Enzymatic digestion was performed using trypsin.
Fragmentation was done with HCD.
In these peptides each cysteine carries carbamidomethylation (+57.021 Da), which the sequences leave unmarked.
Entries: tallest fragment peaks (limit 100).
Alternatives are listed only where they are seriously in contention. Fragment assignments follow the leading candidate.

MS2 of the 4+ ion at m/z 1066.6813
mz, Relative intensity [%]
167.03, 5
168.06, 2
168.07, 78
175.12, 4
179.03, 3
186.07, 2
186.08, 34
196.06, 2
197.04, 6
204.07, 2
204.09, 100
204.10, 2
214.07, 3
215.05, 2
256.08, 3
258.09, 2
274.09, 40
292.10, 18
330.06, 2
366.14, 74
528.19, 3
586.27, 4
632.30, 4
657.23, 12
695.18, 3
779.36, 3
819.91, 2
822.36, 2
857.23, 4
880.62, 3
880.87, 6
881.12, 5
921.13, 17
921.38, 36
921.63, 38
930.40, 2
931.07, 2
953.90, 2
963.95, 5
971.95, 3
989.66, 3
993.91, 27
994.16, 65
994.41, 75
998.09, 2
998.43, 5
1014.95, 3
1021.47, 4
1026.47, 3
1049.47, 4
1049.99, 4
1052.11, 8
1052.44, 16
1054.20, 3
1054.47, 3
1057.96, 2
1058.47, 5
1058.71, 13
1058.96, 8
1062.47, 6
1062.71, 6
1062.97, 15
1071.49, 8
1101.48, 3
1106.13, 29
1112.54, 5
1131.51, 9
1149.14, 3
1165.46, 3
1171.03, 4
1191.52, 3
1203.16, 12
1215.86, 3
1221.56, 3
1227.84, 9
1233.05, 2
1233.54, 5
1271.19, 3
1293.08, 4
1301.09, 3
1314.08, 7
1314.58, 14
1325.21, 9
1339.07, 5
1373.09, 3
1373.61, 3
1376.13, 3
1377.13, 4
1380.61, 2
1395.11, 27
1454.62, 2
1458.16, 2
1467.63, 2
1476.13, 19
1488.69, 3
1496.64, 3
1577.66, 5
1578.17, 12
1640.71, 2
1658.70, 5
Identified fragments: nothing assigned
Peptide call: no peptide assigned